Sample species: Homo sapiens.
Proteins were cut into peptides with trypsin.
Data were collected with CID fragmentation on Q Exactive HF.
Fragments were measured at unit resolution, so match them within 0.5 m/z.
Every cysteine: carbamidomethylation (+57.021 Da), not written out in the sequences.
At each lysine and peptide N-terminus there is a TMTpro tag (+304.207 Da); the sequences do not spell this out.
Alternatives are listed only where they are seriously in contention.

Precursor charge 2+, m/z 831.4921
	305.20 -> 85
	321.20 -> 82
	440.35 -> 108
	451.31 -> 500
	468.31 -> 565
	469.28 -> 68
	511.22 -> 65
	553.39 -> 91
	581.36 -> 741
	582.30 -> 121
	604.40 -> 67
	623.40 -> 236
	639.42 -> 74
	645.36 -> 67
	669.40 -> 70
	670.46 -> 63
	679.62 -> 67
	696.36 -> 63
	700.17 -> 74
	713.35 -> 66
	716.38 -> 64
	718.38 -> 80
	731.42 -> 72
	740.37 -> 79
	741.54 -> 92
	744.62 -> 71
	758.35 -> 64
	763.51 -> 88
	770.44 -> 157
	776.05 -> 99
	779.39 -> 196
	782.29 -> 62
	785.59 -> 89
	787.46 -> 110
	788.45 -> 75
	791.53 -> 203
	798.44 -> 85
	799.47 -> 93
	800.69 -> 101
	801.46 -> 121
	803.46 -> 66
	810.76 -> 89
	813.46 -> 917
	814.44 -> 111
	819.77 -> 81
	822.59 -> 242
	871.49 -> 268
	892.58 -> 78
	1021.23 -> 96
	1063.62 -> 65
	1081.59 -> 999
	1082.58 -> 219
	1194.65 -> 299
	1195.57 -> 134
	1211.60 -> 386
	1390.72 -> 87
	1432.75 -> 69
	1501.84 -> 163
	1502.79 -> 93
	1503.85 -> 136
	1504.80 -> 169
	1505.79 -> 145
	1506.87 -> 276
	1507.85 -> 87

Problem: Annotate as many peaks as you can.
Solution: 451.31 [y1 +K], 623.40 [y3 +GD], 770.44 [y4 +F], 871.49 [y5 +T], 1081.59 [y7 +PI], 1194.65 [y8 +L], 468.31 [b1 +Y], 581.36 [b2 +L], 791.53 [b4 +PI], 892.58 [b5 +T], 1211.60 [b8 +FGD], 1063.62 [y7-H2O], 440.35 [a1], 553.39 [a2], 763.51 [a4], 822.59 [precursor-H2O++], 469.28 [b1 13C], 582.30 [b2 13C], 1082.58 [y7 13C], 1195.57 [y8 13C]

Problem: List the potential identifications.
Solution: YLPITFGDK
Estimated probability: 99%